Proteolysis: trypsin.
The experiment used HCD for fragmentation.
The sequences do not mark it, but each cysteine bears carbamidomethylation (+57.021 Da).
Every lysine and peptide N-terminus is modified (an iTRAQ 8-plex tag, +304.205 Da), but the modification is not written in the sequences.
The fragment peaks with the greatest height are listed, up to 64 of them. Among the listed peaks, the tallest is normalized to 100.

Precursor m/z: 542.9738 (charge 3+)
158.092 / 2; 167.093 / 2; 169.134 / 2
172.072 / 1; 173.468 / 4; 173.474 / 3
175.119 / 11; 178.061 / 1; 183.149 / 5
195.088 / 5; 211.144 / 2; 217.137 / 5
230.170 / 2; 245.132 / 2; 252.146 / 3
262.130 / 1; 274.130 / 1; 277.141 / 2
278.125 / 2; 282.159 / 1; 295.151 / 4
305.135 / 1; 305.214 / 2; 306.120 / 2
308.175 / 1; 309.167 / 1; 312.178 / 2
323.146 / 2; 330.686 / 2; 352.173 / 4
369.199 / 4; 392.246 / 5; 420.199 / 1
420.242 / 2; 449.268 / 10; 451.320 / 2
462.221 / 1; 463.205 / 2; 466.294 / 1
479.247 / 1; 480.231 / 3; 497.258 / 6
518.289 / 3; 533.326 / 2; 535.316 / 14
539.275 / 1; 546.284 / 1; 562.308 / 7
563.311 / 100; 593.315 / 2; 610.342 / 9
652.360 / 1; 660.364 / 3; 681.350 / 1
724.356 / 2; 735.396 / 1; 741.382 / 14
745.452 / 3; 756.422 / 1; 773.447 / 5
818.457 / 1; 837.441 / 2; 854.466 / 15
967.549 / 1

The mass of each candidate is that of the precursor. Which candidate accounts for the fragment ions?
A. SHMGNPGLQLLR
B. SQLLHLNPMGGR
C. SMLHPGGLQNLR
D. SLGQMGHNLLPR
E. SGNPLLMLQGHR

Best fit: E
Matches among the b and y ions: 5 for A, 3 for B, 4 for C, 2 for D and 13 for E.

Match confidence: 99%
Peaks accounted for: 563.311 b3, 854.466 y7, 535.316 a3, 741.382 y6, 175.119 y1, 449.268 b2, 610.342 y5, 497.258 y4, 195.088 internal GH, 773.447 b5, 183.149 internal PL-CO, 217.137 internal LM-CO, 392.246 b1, 352.173 y3-NH3, 369.199 y3, 295.151 y2-NH3, 480.231 y4-NH3, 660.364 b4, 745.452 a5, 245.132 internal LM, 323.146 internal QGH, 158.092 y1-NH3, 724.356 y6-NH3, 167.093 internal GH-CO, 305.214 intact tag, 593.315 y5-NH3, 312.178 y2, 837.441 y7-NH3, 211.144 internal PL, 756.422 b5-NH3, 967.549 y8, 172.072 internal GN, 479.247 y4-H2O, 546.284 b3-NH3